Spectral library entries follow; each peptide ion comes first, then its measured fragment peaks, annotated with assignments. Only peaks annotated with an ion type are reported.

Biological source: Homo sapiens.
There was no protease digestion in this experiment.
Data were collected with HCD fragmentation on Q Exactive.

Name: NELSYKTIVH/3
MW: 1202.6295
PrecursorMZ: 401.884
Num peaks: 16
136.075 49 imm Y
156.076 100 y1
216.098 11 a2
226.082 8 b2-H2O
244.092 9 b2
255.145 29 y2
299.189 11 y5^2+
368.229 10 y3
380.720 13 y6^2+
415.232 7 y7-H2O^2+
424.237 60 y7^2+
469.276 29 y4
480.778 17 y8^2+
536.292 5 y9-H2O^2+
597.371 17 y5
847.465 6 y7
Estimated probability: 0.99